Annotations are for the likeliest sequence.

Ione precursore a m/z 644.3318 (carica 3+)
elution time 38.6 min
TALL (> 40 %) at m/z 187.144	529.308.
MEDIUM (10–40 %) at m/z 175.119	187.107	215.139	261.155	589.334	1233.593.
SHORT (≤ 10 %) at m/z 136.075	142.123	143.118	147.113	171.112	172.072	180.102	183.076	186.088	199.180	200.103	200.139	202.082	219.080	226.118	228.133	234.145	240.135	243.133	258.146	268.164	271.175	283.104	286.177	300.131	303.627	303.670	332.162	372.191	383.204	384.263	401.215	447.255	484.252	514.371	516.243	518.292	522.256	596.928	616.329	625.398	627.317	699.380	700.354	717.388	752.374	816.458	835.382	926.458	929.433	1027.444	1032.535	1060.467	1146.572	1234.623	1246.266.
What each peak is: 147.113 is y1 +K; 261.155 is y2 +N; 447.255 is y3 +K(cm); 518.292 is y4 +A; 589.334 is y5 +A; 717.388 is y6 +Q; 816.458 is y7 +V; 1032.535 is y9 +TD; 1146.572 is y10 +N; 1233.593 is y11 +S; 215.139 is b2 +TI; 286.177 is b3 +A; 700.354 is y6-NH3; 268.164 is b3-H2O; 187.144 is a2; 172.072 is int GN; 186.088 is int QG; 200.103 is int AQ; 200.139 is int NL-CO; 202.082 is int SN; 228.133 is int NL; 258.146 is int AK(cm); 300.131 is int QGN
Sequences that fit:
* TIAQGNLSNTDVQAAK(cm)NK [favoured, 75%]

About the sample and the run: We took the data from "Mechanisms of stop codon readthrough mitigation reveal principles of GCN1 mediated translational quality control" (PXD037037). Species in the dataset: Caenorhabditis elegans and Homo sapiens. Enzyme: trypsin. Data were collected with HCD fragmentation on Q Exactive HF.